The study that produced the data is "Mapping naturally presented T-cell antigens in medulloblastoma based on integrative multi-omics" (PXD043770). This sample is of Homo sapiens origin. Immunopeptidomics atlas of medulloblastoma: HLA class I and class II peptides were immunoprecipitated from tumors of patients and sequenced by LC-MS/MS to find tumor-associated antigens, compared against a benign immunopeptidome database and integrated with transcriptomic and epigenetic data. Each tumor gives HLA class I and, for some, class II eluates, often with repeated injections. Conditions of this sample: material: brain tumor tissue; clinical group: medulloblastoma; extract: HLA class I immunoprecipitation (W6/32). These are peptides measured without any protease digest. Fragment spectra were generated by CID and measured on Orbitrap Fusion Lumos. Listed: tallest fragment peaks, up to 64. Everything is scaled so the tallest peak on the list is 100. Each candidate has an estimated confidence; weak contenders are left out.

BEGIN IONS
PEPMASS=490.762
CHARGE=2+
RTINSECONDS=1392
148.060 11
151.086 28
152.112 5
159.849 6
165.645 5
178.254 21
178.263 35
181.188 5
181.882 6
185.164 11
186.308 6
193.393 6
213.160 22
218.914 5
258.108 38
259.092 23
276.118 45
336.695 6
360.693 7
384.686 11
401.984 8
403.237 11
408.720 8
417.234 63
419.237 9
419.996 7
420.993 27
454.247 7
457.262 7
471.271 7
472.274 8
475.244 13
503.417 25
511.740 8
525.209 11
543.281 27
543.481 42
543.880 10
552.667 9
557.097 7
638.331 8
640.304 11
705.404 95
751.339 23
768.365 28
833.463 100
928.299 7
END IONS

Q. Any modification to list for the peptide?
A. No modification to report.

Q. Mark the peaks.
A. y1 = 148.060, a2 = 185.164, b2 = 213.160, y2-H2O = 258.108, y2-NH3 = 259.092, y2 = 276.118, y7++ = 384.686, b8-NH3++ = 408.720, b8++ = 417.234, y6 = 640.304, b7 = 705.404, y7-NH3 = 751.339, y7 = 768.365, b8 = 833.463

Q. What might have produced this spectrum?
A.
* VLQGHAVQE, 95%

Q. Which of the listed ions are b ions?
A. b2, b7 and b8.